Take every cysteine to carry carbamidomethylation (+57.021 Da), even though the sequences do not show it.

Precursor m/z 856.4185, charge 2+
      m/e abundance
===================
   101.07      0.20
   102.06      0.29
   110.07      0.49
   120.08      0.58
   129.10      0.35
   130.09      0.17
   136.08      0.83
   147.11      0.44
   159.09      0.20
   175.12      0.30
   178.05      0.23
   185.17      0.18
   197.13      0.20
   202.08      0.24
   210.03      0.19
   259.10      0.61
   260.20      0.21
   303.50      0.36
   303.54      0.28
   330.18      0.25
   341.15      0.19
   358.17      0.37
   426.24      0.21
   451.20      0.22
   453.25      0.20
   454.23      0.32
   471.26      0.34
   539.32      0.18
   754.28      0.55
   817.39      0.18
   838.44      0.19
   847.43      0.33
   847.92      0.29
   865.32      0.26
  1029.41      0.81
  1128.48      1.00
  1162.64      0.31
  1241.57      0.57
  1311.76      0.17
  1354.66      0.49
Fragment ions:
147.11 y1 +K
451.20 y4 +CSG
754.28 y7 +GMD
1029.41 y9 +FQ
1128.48 y10 +V
1241.57 y11 +I
1354.66 y12 +L
202.08 b2 +SN
259.10 b3 +G
358.17 b4 +V
471.26 b5 +L
129.10 y1-H2O
130.09 y1-NH3
865.32 y8-NH3
341.15 b4-NH3
453.25 b5-H2O
454.23 b5-NH3
330.18 a4
101.07 imm. Q
120.08 imm. F
Interpretation: SNGVLIVFQGMDCSGK
Reliability: 99%
Mods: only the fixed ones; Chemical formula: C72H118N20O24S2; Calculated mass: 1710.8069 Da; Precursor mass error: +9.1 ppm; Bond coverage: 9 of 15; Measured neutral mass: 1710.822 Da; Stretches of unproven order: S1-N2, F8-Q9, G10-D12, C13-G15

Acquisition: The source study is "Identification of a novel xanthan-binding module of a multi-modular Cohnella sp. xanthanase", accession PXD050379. The sample was taken from Cohnella sp. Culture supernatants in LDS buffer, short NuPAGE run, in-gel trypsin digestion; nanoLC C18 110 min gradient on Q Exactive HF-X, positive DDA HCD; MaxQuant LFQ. Conditions of this sample: strain: 56 VKM B-36720; genome: JAZDQE000000000; material: culture supernatant (secretome); extract: in-gel tryptic digest. The proteins were cleaved with trypsin. These are HCD spectra.